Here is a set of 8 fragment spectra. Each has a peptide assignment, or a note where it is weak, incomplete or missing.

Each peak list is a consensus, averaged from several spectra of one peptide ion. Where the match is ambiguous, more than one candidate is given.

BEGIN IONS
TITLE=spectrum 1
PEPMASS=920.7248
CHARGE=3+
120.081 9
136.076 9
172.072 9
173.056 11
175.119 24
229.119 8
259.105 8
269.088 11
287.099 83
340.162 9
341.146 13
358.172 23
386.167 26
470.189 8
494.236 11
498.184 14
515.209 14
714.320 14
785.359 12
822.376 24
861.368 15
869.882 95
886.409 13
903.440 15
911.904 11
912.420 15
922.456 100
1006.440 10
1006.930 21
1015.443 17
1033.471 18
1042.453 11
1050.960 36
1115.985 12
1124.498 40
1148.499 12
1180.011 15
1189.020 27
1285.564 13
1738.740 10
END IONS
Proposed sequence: DGNVEFAWTPN(deam)QN(deam)HDFTAGYGFDR
Estimated probability: 98%
Elemental formula: C123H162N32O42
Identified fragments: y1 = 175.119, y4 = 494.236, y6 = 714.320, y7 = 785.359, y8 = 886.409, y9 = 1033.471, y10 = 1148.499, y11 = 1285.564, b2 = 173.056, b3 = 287.099, b4 = 386.167, b5 = 515.209, b3-H2O = 269.088, b5-NH3 = 498.184, a3 = 259.105, a4 = 358.172, int PN(deam)Q = 341.146, immonium F = 120.081, immonium Y = 136.076

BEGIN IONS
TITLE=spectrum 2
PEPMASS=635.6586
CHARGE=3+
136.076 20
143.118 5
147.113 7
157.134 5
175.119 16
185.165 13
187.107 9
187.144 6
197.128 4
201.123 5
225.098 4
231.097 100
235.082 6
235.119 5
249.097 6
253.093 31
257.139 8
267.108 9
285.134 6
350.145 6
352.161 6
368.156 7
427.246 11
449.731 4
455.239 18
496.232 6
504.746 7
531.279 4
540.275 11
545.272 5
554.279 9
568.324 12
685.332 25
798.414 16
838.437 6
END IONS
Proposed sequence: DHVRKDEQVIGIFHPD
Estimated probability: 90%
Elemental formula: C84H129N25O26
Identified fragments: y2 = 231.097, y3 = 368.156, y6 = 685.332, y7 = 798.414, b2 = 253.093, b3 = 352.161, b8²⁺ = 504.746, b9²⁺ = 554.279, y3-H2O = 350.145, b2-H2O = 235.082, b8-NH3²⁺ = 496.232, b9-H2O²⁺ = 545.272, a2 = 225.098, int HP = 235.119, int FH-CO = 257.139, int FH = 285.134, int GIFH = 455.239

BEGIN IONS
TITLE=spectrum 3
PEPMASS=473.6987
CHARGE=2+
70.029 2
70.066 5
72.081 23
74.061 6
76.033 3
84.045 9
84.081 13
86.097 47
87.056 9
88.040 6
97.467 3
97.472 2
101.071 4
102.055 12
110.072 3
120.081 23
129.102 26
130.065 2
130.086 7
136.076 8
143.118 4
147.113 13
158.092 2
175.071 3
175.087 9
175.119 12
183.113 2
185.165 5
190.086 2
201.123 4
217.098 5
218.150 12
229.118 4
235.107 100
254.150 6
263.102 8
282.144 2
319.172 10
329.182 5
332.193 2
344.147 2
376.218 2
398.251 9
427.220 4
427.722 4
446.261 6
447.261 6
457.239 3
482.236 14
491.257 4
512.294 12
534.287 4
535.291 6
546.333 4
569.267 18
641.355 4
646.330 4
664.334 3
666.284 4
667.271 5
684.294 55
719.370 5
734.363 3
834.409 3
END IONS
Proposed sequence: DFN(deam)SYGSR
Estimated probability: 99%
Elemental formula: C40H55N11O16
Identified fragments: y1 = 175.119, y3 = 319.172, y4 = 482.236, y5 = 569.267, y6 = 684.294, b2 = 263.102, y1-NH3 = 158.092, y6-H2O = 666.284, y6-NH3 = 667.271, a1 = 88.040, a2 = 235.107, immonium F = 120.081, immonium Y = 136.076

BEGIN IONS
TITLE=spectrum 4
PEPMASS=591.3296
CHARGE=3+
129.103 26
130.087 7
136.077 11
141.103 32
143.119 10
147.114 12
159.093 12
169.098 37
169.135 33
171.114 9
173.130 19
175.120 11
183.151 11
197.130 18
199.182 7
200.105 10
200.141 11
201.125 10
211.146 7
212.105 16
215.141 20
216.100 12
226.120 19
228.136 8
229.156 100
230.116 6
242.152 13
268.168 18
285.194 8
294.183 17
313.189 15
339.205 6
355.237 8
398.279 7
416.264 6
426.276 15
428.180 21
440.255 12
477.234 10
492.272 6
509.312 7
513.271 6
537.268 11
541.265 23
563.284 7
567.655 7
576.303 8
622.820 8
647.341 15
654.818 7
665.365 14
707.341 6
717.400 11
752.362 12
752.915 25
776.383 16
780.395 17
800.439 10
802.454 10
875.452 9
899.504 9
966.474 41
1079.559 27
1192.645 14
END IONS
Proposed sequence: APVAGALLIWDKGGEFK
Estimated probability: 99%
Elemental formula: C84H130N20O22
Identified fragments: y1 = 147.114, y2 = 294.183, y5 = 537.268, y6 = 665.365, y7 = 780.395, y8 = 966.474, y9 = 1079.559, y10 = 1192.645, y13²⁺ = 717.400, y14²⁺ = 752.915, y15²⁺ = 802.454, y16³⁺ = 567.655, b2 = 169.098, b3 = 268.168, b4 = 339.205, y1-H2O = 129.103, y1-NH3 = 130.087, a2 = 141.103, int AGA = 200.105, int VAG = 228.136, int GAL = 242.152, int AGAL = 313.189, int GALL = 355.237, int PVAGAL = 509.312, immonium W = 159.093

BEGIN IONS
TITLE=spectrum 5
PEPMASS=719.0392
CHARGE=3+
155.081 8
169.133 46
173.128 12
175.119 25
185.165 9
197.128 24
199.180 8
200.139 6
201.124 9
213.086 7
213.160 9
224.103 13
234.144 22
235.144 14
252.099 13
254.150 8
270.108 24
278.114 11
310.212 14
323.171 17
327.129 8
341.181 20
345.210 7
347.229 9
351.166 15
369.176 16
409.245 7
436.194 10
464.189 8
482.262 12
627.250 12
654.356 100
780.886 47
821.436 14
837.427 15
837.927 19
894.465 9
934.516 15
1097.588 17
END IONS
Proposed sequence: DGPVLLPDNHYLSTQSALSK
Estimated probability: 90%
Elemental formula: C95H151N25O32
Identified fragments: y2 = 234.144, y3 = 347.229, y8 = 821.436, y9 = 934.516, y10 = 1097.588, y14²⁺ = 780.886, y15²⁺ = 837.427, b3 = 270.108, b4 = 369.176, b5 = 482.262, y4-NH3²⁺ = 201.124, b3-H2O = 252.099, b4-H2O = 351.166, a4 = 341.181, int GPV = 254.150, int PVL = 310.212, int PDN = 327.129, int PDNH = 464.189, int PDNHY = 627.250, y15²⁺ M+1 = 837.927

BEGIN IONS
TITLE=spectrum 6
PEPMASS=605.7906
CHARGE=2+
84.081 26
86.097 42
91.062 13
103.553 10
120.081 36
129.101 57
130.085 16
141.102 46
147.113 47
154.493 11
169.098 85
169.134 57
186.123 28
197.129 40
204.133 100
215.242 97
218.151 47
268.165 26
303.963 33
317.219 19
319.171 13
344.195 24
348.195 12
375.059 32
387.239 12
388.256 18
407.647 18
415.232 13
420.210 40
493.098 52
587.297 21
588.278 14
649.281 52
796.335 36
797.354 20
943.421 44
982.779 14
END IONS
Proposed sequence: APVFFGGN(deam)SDAK
Estimated probability: 99%
Elemental formula: C55H79N13O18
Identified fragments: y1 = 147.113, y2 = 218.151, y4 = 420.210, y7 = 649.281, y9 = 943.421, b2 = 169.098, b3 = 268.165, b4 = 415.232, y1-H2O = 129.101, y1-NH3 = 130.085, a2 = 141.102, a4 = 387.239, int PVF = 344.195, immonium K-NH3 = 84.081, immonium F = 120.081

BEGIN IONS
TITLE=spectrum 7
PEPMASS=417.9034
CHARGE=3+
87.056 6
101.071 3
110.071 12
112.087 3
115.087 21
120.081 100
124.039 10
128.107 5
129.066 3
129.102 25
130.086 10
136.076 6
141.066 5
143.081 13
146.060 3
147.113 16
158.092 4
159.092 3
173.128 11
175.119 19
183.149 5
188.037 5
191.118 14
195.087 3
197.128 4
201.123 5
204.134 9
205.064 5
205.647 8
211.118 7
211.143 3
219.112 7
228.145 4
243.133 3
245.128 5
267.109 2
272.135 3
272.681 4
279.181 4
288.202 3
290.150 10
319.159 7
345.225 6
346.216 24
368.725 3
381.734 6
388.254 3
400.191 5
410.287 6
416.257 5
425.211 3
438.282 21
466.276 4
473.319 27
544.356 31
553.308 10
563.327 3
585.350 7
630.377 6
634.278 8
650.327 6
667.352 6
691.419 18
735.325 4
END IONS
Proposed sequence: ARPLFNSYRK
Estimated probability: 99%
Elemental formula: C57H90N18O14
Identified fragments: y1 = 147.113, y3 = 466.276, y4 = 553.308, y5 = 667.352, b2 = 228.145, b4 = 438.282, b5 = 585.350, y1-H2O = 129.102, y1-NH3 = 130.086, y5-NH3 = 650.327, b2-NH3 = 211.118, a4 = 410.287, immonium N = 87.056, immonium R-NH3 = 112.087, immonium F = 120.081, immonium Y = 136.076

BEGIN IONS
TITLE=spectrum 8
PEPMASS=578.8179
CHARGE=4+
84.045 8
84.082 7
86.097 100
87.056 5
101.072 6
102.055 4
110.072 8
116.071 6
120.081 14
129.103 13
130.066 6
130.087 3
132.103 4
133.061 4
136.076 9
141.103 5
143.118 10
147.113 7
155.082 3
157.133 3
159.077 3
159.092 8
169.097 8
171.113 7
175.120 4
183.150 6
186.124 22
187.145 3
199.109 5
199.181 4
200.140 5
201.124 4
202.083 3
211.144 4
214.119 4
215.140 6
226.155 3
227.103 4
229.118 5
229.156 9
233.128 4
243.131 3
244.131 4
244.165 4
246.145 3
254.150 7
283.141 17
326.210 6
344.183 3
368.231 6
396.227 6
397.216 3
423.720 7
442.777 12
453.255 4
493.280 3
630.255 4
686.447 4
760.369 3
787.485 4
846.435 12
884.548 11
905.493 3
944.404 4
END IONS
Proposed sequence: AVLAEKADAPLIQWDATSATLK
Estimated probability: 60%
Identified fragments: y1 = 147.113, b2 = 171.113, y1-H2O = 129.103, y1-NH3 = 130.087, a2 = 143.118, immonium E-H2O = 84.045, immonium K-NH3 = 84.082, immonium L/I = 86.097, immonium Q = 101.072, immonium E = 102.055, immonium W = 159.092

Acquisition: The specimen is from Escherichia coli. Precursors were fragmented using HCD.